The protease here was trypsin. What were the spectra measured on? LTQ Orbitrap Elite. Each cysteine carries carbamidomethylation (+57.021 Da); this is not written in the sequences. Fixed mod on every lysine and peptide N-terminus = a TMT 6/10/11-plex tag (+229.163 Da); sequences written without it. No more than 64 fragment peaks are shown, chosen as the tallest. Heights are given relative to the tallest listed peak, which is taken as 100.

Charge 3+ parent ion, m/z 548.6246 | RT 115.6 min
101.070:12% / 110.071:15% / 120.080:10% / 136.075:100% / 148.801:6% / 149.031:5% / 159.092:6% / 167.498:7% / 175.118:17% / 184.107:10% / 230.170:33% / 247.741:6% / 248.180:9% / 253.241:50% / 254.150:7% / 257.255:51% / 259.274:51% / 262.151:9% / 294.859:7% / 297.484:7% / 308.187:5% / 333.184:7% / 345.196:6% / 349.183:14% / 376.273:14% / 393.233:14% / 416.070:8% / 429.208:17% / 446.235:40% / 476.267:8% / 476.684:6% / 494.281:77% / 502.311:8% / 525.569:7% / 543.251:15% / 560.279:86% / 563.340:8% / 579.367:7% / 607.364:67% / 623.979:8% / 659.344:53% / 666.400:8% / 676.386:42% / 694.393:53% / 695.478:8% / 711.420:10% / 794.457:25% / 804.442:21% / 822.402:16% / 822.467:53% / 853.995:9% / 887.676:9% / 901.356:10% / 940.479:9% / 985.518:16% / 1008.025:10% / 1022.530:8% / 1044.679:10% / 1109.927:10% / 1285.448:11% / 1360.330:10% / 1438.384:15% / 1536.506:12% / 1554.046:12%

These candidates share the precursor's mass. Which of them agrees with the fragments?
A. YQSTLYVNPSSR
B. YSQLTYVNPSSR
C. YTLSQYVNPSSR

C fits best. Count the b and y ions that match: 10 for A, 10 for B and 12 for C.

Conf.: almost certain, 99%
Peak assignments: {"101.070": "Imm-Q", "136.075": "Imm-Y", "175.118": "y1", "230.170": "whole tag", "262.151": "y2", "349.183": "y3", "393.233": "b1", "429.208": "y4-NH3", "446.235": "y4", "476.267": "b2-H2O", "494.281": "b2", "543.251": "y5-NH3", "560.279": "y5", "579.367": "a3", "607.364": "b3", "659.344": "y6", "666.400": "a4", "676.386": "b4-H2O", "694.393": "b4", "804.442": "b5-H2O", "822.402": "y7", "985.518": "b6"}